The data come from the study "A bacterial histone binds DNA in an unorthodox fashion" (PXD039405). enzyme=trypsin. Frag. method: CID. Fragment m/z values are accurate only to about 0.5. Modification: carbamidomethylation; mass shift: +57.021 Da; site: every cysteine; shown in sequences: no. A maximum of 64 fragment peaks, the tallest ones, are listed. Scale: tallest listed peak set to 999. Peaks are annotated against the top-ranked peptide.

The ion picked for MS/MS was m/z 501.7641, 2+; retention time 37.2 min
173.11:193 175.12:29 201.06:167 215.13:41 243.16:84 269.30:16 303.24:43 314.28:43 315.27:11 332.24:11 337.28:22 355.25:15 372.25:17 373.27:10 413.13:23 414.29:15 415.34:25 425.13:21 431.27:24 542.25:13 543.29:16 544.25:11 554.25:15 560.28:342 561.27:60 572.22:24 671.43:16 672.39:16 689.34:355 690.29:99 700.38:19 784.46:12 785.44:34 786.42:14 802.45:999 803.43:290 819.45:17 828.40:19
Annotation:
* 802.45 = y_6
* 689.34 = y_5
* 560.28 = y_4
* 803.43 = y_6 isotope
* 173.11 = a_2
* 201.06 = b_2
* 690.29 = y_5 isotope
* 561.27 = y_4 isotope
* 314.28 = b_3
* 303.24 = y_2
* 785.44 = y_6-NH3
* 175.12 = y_1
* 415.34 = a_4
* 431.27 = y_3
* 572.22 = b_5
* 425.13 = b_4-H2O
* 700.38 = b_6
* 828.40 = b_7
* 786.42 = y_6-NH3 isotope
Best match: TVLEEQQR (very high)
PTMs: none
Elemental formula: C41H71N13O16
Bond coverage: 6 of 7
Protein's organism: Bdellovibrio bacteriovorus